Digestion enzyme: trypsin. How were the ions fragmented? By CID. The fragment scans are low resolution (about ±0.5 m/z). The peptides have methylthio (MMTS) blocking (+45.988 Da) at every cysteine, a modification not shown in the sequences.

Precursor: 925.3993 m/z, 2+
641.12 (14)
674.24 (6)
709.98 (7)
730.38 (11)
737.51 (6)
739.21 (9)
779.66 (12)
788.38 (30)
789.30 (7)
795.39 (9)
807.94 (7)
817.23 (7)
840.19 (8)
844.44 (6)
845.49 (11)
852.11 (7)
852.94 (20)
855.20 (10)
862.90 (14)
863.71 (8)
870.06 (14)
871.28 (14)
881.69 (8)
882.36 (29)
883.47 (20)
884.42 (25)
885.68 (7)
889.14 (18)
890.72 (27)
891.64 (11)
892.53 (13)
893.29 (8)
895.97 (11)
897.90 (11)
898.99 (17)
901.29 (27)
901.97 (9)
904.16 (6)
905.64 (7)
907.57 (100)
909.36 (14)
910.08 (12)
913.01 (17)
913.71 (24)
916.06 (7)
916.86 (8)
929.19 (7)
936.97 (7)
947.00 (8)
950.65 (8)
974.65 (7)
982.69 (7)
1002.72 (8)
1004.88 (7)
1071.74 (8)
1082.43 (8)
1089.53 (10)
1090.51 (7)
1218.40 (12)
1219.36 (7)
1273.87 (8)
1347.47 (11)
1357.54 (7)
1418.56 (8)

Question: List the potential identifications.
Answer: MEGNAEESTLFCFAVR - 0.99

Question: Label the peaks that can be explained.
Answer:
| m/z | ion |
|---|---|
| 641.12 | y5 |
| 674.24 | y11 2+ |
| 788.38 | y6 |
| 789.30 | y6 isotope |
| 795.39 | y14 2+ |
| 901.29 | y7 |
| 1089.53 | y9 |
| 1090.51 | y9 isotope |
| 1218.40 | y10 |
| 1219.36 | y10 isotope |
| 1347.47 | y11 |
| 1418.56 | y12 |

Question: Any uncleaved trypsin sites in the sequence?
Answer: Missed sites: 0.

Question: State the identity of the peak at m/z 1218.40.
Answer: mz=1218.40; ion=y10; description=the last 10 residues (ESTLFCFAVR), charge 1+

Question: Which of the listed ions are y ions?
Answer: y5, y6, y7, y9, y10, y11, y12 and y14.